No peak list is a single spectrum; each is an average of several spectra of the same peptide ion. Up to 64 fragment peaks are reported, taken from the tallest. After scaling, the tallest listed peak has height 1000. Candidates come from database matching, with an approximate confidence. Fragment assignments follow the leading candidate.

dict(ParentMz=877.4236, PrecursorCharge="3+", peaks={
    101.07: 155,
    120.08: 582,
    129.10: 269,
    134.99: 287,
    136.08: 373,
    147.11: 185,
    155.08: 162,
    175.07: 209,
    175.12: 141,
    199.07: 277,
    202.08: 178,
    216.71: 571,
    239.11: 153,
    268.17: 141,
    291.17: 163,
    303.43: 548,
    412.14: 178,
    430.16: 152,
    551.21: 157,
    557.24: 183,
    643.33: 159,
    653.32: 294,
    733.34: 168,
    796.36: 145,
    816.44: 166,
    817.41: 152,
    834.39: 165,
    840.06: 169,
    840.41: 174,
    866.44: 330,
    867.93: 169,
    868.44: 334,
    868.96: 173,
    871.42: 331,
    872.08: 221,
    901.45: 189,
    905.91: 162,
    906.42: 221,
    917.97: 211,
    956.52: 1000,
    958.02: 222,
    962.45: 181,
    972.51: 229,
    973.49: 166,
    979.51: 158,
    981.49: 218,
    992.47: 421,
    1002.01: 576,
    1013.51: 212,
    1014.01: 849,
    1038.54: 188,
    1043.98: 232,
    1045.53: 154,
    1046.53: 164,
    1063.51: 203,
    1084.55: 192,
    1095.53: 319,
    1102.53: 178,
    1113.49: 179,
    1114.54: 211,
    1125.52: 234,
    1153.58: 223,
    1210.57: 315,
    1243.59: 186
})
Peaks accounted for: 175.12 -> y1 +R, 834.39 -> y5, 733.34 -> y11^2+, 905.91 -> y14^2+ +ETD, 962.45 -> y15^2+ +I, 1043.98 -> y16^2+ +Y, 1125.52 -> y17^2+ +Y, 1210.57 -> y19^2+ +GL, 268.17 -> b3 +LPG, 1045.53 -> b18-NH3^2+, 871.42 -> parent-H2O^3+, 120.08 -> imm(F), 136.08 -> imm(Y), 906.42 -> y14^2+ isotope
Interpretation: LPGLYYIETDSTGERTFYYWR (prob. 99%)
Monoisotopic mass: 2629.2489 Da
Share of listed intensity explained: 21%
Source protein: 2-dehydro-3-deoxygluconokinase (kdgK, P37647)
Position in protein: 84-104
Taxon: Escherichia coli
Residues whose order the peaks leave open: L1-P2, E8-D10, S11-T16, F17-W20

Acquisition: The sample is from Escherichia coli. The technique used to fragment the peptides was HCD.